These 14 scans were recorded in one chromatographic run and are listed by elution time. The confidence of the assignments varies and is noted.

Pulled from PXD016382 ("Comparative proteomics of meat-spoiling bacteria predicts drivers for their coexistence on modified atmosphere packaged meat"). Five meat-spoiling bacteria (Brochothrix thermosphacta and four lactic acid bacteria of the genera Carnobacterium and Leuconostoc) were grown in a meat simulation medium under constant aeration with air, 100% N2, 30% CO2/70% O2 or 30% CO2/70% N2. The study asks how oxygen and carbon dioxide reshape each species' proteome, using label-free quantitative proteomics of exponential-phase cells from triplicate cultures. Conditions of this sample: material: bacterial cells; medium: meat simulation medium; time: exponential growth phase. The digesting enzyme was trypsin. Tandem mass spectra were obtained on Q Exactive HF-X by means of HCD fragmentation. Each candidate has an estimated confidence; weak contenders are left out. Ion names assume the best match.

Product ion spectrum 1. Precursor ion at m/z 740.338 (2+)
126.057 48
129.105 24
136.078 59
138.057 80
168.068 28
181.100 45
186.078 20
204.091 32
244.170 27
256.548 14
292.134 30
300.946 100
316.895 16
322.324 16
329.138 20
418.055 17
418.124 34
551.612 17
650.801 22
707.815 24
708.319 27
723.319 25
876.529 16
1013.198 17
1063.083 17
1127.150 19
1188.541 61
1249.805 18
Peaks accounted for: 244.17 y2 +PK, 1188.54 y10, 292.13 b2 +YQ, 136.08 Y immonium
Suggested sequence: YQGSENYHEQPK
Assignment confidence: 0.35
Runners-up: another sequence or form (prob. 0.65)

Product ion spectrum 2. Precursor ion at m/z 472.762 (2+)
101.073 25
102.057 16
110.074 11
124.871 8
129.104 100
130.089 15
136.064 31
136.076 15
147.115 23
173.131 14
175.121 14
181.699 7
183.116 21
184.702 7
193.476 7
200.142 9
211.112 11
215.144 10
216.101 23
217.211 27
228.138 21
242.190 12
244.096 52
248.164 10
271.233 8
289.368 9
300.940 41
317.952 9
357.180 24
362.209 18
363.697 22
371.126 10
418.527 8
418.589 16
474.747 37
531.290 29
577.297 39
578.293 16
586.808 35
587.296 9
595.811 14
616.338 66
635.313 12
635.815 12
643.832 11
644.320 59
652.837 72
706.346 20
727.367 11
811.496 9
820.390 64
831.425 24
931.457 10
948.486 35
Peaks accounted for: no ion series assigned
Suggested sequence: no confident match

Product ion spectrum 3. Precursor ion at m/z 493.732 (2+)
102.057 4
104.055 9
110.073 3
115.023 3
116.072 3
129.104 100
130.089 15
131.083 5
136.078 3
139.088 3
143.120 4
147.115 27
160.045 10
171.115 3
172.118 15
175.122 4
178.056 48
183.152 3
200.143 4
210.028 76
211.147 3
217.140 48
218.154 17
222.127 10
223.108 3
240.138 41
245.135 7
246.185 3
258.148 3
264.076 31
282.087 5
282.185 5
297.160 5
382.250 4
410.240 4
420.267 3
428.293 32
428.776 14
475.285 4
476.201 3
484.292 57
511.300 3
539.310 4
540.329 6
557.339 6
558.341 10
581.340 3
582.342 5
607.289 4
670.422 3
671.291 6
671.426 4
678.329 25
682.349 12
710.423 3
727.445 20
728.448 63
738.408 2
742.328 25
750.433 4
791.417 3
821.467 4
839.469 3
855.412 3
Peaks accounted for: no ion series assigned
Suggested sequence: no confident match

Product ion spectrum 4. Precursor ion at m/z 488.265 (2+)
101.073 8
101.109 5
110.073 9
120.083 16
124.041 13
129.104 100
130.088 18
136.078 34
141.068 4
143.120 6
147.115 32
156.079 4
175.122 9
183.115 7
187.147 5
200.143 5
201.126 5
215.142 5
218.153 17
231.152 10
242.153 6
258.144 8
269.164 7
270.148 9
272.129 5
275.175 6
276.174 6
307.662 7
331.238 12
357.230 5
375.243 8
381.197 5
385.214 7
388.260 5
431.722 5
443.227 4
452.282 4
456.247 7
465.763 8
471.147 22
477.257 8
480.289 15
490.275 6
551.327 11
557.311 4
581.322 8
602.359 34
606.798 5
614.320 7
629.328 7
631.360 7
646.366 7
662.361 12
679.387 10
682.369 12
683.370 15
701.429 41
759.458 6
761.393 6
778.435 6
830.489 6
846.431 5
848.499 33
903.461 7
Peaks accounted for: no ion series assigned
Suggested sequence: none found

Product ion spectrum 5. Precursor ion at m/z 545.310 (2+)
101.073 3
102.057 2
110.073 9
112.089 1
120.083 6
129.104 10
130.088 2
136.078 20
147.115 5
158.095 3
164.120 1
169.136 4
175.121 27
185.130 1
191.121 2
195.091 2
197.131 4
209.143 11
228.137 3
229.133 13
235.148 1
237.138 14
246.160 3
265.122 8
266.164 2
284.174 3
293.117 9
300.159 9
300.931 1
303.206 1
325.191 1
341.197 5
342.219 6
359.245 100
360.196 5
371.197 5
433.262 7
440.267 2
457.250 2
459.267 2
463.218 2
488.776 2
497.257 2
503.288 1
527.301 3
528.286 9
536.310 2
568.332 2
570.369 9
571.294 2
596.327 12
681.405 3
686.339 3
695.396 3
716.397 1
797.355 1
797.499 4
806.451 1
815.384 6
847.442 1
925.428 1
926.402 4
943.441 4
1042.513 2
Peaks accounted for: 147.12 y1 +K, 303.21 y3 +GV, 570.37 y6 +PAV, 797.50 y8 +VQ, 293.12 b2 +YE, 129.10 y1-H2O, 130.09 y1-NH3, 681.41 y7-NH3, 265.12 a2, 101.07 Q immonium, 102.06 E immonium, 136.08 Y immonium
Suggested sequence: YEVQPAVGVK
Assignment confidence: 0.60
Runners-up: another sequence or form (prob. 0.40)

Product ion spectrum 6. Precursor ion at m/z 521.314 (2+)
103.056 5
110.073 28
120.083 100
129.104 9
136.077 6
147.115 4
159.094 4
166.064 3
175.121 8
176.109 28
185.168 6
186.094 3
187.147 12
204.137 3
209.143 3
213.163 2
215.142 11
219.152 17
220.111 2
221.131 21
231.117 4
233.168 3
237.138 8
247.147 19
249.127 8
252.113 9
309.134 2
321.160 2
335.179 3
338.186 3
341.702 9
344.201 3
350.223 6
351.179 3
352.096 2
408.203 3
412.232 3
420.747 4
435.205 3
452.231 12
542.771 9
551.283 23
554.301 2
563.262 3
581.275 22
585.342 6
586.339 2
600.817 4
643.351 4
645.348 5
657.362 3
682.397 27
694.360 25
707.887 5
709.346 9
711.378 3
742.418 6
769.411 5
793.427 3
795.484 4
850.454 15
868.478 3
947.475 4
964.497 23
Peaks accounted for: 147.12 y1 +K, 585.34 y5, 682.40 y6 +P, 341.70 y6(2+), 795.48 y7 +I, 247.15 b2 +FV, 129.10 y1-H2O, 219.15 a2, 120.08 F immonium
Suggested sequence: FVIPPVNQK
Assignment confidence: 0.50
Runners-up: another sequence or form (prob. 0.50)
Likely interfering peptide: FTLVHNGVIENYR [z=3] - 175.12 y1, 249.13 b2, 338.19 y2, 452.23 y3, 581.28 y4, 694.36 y5, 769.41 b7, 793.43 y6, 850.45 y7, 868.48 b8, 964.50 y8

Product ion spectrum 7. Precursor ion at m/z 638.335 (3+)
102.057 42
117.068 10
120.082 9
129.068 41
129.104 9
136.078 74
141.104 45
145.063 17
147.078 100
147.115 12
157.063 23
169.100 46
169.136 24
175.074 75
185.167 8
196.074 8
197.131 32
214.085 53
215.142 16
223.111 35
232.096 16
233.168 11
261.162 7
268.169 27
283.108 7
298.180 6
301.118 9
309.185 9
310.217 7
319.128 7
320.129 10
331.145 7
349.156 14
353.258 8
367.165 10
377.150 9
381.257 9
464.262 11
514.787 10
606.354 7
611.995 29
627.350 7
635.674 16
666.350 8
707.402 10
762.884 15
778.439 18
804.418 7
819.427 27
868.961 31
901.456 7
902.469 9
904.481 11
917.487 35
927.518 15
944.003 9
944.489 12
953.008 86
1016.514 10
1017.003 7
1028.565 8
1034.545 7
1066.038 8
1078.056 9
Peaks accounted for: no ion series assigned
Suggested sequence: not identified

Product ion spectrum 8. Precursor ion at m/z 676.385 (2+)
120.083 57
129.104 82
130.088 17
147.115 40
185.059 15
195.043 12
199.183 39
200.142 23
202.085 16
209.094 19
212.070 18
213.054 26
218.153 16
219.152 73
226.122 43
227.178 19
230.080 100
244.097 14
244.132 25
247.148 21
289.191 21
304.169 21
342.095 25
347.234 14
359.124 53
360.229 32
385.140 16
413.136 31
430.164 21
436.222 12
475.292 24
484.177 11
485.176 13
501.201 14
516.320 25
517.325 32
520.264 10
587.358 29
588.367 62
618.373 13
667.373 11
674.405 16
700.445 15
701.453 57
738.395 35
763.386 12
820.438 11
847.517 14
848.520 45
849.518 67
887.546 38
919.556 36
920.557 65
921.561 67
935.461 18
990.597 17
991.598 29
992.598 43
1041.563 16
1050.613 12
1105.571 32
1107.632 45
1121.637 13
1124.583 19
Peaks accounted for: no ion series assigned
Suggested sequence: none found

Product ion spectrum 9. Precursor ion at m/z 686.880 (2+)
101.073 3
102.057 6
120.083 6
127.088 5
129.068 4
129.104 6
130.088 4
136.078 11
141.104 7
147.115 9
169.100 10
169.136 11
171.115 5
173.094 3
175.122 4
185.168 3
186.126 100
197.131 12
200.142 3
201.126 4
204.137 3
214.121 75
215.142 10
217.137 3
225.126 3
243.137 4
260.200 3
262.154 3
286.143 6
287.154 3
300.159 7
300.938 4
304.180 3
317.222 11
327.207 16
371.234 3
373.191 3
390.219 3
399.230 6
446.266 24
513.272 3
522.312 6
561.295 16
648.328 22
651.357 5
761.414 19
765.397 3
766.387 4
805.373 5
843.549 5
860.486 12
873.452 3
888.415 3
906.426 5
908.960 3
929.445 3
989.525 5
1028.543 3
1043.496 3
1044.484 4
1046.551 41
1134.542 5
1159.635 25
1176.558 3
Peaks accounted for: no ion series assigned
Suggested sequence: not identified

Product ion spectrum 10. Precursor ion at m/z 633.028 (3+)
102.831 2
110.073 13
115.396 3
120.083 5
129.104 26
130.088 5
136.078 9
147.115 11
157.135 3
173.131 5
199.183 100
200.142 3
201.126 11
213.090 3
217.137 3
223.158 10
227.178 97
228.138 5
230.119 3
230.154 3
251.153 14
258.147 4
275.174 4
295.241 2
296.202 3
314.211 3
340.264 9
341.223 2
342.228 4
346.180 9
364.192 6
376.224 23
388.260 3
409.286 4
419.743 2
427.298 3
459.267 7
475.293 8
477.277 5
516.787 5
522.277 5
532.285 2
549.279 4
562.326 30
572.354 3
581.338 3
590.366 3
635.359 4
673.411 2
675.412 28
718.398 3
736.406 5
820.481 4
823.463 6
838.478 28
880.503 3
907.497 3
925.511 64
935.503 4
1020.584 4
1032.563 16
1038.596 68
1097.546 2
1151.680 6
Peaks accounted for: no ion series assigned
Suggested sequence: none found

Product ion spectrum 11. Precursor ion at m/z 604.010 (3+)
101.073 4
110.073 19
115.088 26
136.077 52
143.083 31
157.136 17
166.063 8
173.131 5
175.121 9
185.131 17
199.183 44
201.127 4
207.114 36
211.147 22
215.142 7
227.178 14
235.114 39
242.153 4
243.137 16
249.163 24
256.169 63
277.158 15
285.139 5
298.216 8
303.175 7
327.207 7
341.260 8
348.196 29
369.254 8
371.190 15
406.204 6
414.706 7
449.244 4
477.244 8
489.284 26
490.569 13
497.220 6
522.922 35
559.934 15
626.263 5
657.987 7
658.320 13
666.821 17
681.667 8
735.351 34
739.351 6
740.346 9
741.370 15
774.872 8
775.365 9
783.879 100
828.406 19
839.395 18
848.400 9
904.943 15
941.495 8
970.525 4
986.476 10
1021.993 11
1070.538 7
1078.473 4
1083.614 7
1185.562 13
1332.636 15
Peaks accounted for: 970.53 y8, 1083.61 y9 +I, 201.13 b2 +IS, 477.24 y8-NH3(2+), 173.13 a2, 110.07 H immonium
Suggested sequence: ISQGELVIQQMSHLVK
Assignment confidence: 0.35
Runners-up: another sequence or form (prob. 0.65)

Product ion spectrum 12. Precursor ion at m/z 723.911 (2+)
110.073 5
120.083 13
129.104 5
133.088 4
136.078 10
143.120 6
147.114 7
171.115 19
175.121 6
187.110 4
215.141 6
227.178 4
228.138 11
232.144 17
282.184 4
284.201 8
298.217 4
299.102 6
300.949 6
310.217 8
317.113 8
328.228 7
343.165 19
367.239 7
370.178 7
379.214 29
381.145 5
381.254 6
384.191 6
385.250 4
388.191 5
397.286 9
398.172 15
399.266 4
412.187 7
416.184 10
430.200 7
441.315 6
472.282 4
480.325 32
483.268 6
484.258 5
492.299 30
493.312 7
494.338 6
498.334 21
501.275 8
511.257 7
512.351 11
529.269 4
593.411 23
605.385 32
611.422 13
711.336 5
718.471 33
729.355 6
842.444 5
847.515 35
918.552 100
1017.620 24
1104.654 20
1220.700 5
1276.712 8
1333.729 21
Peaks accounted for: no ion series assigned
Suggested sequence: no peptide assigned

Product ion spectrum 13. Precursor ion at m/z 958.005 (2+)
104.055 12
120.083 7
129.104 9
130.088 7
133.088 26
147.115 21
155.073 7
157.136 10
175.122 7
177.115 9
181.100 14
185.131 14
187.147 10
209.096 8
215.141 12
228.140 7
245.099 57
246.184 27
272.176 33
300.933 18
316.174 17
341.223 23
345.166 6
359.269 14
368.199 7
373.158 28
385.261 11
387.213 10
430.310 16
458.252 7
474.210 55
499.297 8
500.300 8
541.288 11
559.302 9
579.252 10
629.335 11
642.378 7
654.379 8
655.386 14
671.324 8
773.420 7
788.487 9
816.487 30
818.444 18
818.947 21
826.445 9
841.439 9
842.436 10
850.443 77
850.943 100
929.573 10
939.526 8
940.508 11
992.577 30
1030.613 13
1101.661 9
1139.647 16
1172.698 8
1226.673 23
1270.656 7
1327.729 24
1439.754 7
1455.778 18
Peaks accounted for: no ion series assigned
Suggested sequence: no confident match

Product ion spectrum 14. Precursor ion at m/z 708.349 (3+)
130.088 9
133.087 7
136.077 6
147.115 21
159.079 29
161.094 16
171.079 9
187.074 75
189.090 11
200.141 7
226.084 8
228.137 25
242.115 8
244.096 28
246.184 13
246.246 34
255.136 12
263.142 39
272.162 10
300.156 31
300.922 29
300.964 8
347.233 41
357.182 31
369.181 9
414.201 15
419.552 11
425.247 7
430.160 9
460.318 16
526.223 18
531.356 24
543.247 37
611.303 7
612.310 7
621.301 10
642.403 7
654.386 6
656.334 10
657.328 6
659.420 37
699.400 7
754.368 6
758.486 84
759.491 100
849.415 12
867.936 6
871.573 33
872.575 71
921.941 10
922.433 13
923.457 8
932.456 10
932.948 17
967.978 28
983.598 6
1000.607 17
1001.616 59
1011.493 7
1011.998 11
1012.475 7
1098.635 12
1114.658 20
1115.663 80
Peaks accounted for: no ion series assigned
Suggested sequence: no confident match